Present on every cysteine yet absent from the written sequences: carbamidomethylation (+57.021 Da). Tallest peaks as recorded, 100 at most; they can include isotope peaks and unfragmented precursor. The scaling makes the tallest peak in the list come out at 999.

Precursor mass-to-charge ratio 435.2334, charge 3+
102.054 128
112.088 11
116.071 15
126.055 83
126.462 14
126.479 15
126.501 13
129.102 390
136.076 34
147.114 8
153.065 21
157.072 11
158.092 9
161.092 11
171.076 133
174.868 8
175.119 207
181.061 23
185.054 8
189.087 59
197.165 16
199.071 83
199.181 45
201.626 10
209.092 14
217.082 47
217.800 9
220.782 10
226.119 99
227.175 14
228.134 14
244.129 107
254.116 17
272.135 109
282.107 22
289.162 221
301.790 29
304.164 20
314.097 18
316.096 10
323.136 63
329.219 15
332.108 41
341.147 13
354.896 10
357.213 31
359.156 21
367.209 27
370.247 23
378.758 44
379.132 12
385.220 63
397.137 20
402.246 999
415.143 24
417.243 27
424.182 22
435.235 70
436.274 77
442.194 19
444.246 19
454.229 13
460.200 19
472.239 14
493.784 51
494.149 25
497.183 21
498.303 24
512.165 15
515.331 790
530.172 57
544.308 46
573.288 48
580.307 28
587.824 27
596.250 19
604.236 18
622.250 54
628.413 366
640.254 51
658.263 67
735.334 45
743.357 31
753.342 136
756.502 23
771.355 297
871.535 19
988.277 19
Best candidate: ESTDDKIILNR
Confidence: almost certain
Alternatives: none
Elemental formula: C54H94N16O21 | Calculated monoisotopic mass: 1302.6779 Da | Protein match: glutamine--tRNA ligase (SMACR_03036, A0A8S8ZTZ8) | Location: 630-640 | Protein's organism: Sordaria macrospora | Precursor neutral mass: 1302.678 Da | Stretches of unproven order: none
Matched peaks: [(175.119, "y1"), (289.162, "y2"), (402.246, "y3"), (201.626, "y3^2"), (515.331, "y4"), (628.413, "y5"), (756.502, "y6"), (378.758, "y6^2"), (871.535, "y7"), (493.784, "y8^2"), (544.308, "y9^2"), (587.824, "y10^2"), (217.082, "b2"), (158.092, "y1-17"), (272.135, "y2-17"), (385.220, "y3-17"), (498.303, "y4-17"), (370.247, "y6-17^2"), (199.071, "b2-18"), (415.143, "b4-18"), (530.172, "b5-18"), (658.263, "b6-18"), (771.355, "b7-18"), (102.054, "a1"), (189.087, "a2"), (435.235, "p^3"), (199.181, "internal II-28"), (227.175, "internal II"), (228.134, "internal LN"), (244.129, "internal DK"), (314.097, "internal TDD-18"), (332.108, "internal TDD"), (357.213, "internal DKI"), (359.156, "internal DDK"), (460.200, "internal TDDK"), (472.239, "internal DDKI"), (112.088, "imm. R-17")]

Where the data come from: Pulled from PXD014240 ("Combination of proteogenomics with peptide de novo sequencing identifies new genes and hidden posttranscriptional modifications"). Organism: Sordaria macrospora. Conditions of this sample: strain: R19027 (wild type); genotype: wild type; genome: PRJNA391581; material: mycelium; time: 7 days; medium: BMM liquid medium; method: trypsin digestion, pH 8. Digestion was done with trypsin.